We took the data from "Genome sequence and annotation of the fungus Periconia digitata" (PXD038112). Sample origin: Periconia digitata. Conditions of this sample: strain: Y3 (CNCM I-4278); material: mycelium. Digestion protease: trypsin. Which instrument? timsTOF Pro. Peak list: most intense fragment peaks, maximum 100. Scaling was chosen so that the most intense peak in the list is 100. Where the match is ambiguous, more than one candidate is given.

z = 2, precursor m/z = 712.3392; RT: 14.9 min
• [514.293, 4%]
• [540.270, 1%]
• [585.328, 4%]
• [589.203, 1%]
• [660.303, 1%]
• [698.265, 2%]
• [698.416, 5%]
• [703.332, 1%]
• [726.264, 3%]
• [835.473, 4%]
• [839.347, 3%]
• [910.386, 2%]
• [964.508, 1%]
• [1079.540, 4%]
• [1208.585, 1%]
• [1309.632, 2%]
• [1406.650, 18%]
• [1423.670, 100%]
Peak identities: 514.293 (y4), 585.328 (y5), 698.416 (y6), 835.473 (y7), 964.508 (y8), 1079.540 (y9), 540.270 (y9^2), 1208.585 (y10), 1309.632 (y11), 589.203 (b5), 726.264 (b6), 839.347 (b7), 910.386 (b8), 698.265 (a6), 703.332 (p-H2O^2), 1423.670 (p)
ID: NTEDEHLAPLER
Certainty: very strong
Modifications: none | Calculated mass: 1422.6739 Da | Mass error: -7.1 ppm | Backbone bonds with an ion: 8 of 11 | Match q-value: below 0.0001 | Protein: Rab-GAP TBC domain-containing protein (PDIGIT_LOCUS14300, A0A9W4USN5) | Protein positions: 886-897 | Stretches of unproven order: P9-R12